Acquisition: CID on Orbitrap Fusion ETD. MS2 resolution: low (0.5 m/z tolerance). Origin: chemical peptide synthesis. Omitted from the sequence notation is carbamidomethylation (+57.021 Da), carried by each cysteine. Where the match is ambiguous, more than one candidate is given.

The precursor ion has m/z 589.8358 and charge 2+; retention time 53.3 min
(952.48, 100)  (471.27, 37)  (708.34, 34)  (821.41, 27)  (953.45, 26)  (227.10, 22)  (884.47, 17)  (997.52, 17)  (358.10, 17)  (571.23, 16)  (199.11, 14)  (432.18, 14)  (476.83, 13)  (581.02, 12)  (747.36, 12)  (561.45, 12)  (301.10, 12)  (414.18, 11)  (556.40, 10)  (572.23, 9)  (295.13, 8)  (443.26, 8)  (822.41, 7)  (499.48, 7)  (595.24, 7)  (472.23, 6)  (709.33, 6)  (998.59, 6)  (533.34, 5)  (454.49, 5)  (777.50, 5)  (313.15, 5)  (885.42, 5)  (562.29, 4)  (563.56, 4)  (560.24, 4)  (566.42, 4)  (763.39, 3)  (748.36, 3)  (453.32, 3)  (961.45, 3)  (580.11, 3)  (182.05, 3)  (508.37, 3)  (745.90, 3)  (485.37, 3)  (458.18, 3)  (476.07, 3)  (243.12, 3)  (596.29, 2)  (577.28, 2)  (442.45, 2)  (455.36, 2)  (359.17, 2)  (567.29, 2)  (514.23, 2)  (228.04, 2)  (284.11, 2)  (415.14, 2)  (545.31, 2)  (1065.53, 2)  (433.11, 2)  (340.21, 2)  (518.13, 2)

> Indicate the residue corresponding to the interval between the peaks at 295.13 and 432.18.
Peak-to-peak difference 137.05; matches histidine (H), residue mass 137.06.

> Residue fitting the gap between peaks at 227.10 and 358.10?
It works out to 131.00, which fits methionine (M) (residue mass 131.04).

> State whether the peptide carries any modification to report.
No modifications to list.

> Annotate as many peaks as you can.
182.05 y1 +Y | 295.13 y2 +L | 432.18 y3 +H | 595.24 y4 +Y | 708.34 y5 +L | 821.41 y6 +I | 952.48 y7 +M | 476.83 y7 2+ | 1065.53 y8 +I | 533.34 y8 2+ | 227.10 b2 +II | 358.10 b3 +M | 471.27 b4 +I | 747.36 b6 +LY | 884.47 b7 +H | 997.52 b8 +L | 414.18 y3-H2O | 577.28 y4-H2O | 340.21 b3-H2O | 453.32 b4-H2O | 566.42 b5-H2O | 199.11 a2 | 556.40 a5 | 581.02 precursor-H2O 2+ | 359.17 b3 isotope | 433.11 y3 isotope | 472.23 b4 isotope | 596.29 y4 isotope | 709.33 y5 isotope | 748.36 b6 isotope | 822.41 y6 isotope | 885.42 b7 isotope | 953.45 y7 isotope | 998.59 b8 isotope

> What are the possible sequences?
1) IIMILYHLY [firm]

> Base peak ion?
m/z 952.48 is due to y7, that is, the last 7 residues (MILYHLY), charge 1+.

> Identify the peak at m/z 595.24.
The peak at m/z 595.24 is assigned to y4, which represents the last 4 residues (YHLY), charge 1+.

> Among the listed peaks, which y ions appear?
y1, y2, y3, y4, y5, y6, y7 and y8.

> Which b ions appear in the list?
b2, b3, b4, b6, b7 and b8.